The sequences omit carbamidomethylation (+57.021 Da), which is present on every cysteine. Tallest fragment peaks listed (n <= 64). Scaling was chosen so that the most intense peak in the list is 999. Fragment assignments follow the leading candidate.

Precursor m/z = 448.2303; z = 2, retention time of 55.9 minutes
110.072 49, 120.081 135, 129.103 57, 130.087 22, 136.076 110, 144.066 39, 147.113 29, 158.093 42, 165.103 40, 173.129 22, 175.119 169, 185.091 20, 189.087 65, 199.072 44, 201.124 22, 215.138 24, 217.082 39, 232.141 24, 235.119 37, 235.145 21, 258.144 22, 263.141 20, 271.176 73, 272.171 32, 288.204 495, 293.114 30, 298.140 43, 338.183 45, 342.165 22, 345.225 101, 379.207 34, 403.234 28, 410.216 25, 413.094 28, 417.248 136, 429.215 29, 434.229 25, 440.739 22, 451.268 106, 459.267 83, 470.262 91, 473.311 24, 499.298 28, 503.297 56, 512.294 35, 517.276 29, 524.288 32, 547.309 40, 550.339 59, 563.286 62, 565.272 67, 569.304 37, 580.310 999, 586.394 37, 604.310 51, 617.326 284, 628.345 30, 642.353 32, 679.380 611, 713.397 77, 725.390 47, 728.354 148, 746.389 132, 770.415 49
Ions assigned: 580.31: y(4), 679.38: y(5), 288.20: y(2), 175.12: y(1), 417.25: y(3), 136.08: immonium Y, 271.18: y(2)-NH3, 189.09: a(2), 563.29: y(4)-NH3, 199.07: b(2)-H2O, 298.14: b(3)-H2O, 158.09: y(1)-NH3, 217.08: b(2), 293.11: YE internal, 201.12: TV internal, 173.13: TV-CO internal, 235.15: VY-CO internal, 263.14: VY internal
Ranking:
- DTVYELR: 99%
Mods: none
Elemental formula: C39H62N10O14
Precursor error: +1.5 ppm
Cleavages seen: 5 of 6
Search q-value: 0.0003
Protein: Large ribosomal subunit protein eL22 (BN1205_091810, B9PNF3)
Protein positions: 115-121
Measured neutral mass: 894.446 Da

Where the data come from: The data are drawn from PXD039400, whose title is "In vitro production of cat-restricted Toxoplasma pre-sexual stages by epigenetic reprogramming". The study's record names Homo sapiens and Toxoplasma gondii RH. Experimental condition: strain: RH AP2XII-1 mAID / AP2XI-2 mAID; material: infected human foreskin fibroblast cells; genotype: AP2XII-1 and AP2XI-2 conditional double knockdown (auxin-inducible degron); treatment: indole-3-acetic acid (AP2 depletion); time: 48 h; medium: DMEM with 10% fetal bovine serum. The peptides come from proteins digested with trypsin. Note that the instrument was Q Exactive HF.